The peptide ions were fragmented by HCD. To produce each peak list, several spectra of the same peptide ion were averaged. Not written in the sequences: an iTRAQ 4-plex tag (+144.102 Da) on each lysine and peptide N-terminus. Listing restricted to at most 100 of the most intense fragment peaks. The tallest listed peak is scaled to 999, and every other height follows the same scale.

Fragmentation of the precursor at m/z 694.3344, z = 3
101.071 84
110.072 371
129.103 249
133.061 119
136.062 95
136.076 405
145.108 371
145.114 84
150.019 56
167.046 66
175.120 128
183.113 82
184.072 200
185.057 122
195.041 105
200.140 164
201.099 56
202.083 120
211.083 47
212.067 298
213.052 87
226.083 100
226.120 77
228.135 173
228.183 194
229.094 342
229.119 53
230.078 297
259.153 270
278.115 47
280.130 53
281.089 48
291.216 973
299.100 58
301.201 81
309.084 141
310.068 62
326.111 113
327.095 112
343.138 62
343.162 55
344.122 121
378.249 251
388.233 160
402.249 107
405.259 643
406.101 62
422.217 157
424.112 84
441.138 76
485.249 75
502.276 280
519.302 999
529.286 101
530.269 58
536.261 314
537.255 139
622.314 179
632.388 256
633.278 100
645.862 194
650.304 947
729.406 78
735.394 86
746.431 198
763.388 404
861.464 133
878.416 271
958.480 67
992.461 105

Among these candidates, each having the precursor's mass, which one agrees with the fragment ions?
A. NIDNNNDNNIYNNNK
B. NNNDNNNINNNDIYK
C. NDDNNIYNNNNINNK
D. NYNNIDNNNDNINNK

NYNNIDNNNDNINNK, labeled D.

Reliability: almost certain
Annotated peaks: immonium Y = 136.076 | cleaved tag = 145.108 | internal-NI-CO = 200.140 | internal-NN-CO = 201.099 | internal-DN-CO = 202.083 | internal-NI = 228.135 | internal-NN = 229.094 | internal-ID = 229.119 | internal-DN = 230.078 | b1 = 259.153 | internal-YN = 278.115 | y1 = 291.216 | internal-NNN = 343.138 | internal-NID = 343.162 | internal-DNN = 344.122 | y2-NH3 = 388.233 | y2 = 405.259 | b2 = 422.217 | y3-NH3 = 502.276 | y3 = 519.302 | b3 = 536.261 | b3 M+1 = 537.255 | a4 = 622.314 | y4 = 632.388 | b4-NH3 = 633.278 | b4 = 650.304 | y5-NH3 = 729.406 | a5 = 735.394 | y5 = 746.431 | b5 = 763.388 | y6 = 861.464 | b6 = 878.416 | y7-NH3 = 958.480 | b7 = 992.461